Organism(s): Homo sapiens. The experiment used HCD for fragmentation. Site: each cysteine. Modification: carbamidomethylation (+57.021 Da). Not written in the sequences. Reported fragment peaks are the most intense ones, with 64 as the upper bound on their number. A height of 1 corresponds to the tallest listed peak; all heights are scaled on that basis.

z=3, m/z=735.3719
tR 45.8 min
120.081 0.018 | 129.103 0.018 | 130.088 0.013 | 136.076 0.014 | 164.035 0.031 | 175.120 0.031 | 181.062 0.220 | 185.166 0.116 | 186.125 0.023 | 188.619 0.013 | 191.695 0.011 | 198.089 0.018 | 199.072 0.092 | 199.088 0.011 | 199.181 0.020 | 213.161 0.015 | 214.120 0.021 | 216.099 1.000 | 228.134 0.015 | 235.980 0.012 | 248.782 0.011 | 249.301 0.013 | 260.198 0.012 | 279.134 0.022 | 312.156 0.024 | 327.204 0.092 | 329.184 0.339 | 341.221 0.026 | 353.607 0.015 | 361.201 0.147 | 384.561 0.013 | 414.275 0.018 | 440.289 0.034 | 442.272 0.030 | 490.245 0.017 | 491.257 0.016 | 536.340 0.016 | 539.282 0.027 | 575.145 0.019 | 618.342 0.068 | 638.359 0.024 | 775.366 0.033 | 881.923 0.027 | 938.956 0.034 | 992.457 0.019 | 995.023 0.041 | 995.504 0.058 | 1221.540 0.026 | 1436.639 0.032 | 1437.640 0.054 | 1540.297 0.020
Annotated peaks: 175.120 (y1) | 361.201 (y2) | 490.245 (y3) | 618.342 (y4) | 1221.540 (y9) | 1436.639 (y11) | 775.366 (y12^2) | 881.923 (y14^2) | 216.099 (b2) | 329.184 (b3) | 442.272 (b4) | 198.089 (b2-H2O) | 199.072 (b2-NH3) | 312.156 (b3-NH3) | 539.282 (b5-NH3) | 638.359 (b6-NH3) | 414.275 (a4) | 185.166 (VL-CO internal) | 186.125 (NV-CO internal) | 213.161 (VL internal) | 214.120 (NV internal) | 228.134 (IN internal) | 327.204 (INV internal) | 341.221 (IIN internal) | 440.289 (IINV internal) | 1437.640 (y11+i)
Matches:
#1 SQIINVLSQTEEEDKEWR (confidence 99%)
Chemical formula: C94H150N26O35; Calculated monoisotopic mass: 2203.0757 Da; Protein: Cilia- and flagella-associated protein 46 (CFAP46, Q8IYW2); Residues: 157-174; Organism: Homo sapiens; Order not shown by the fragments: S1-Q2, N5-V6, S8-Q9, T10-D14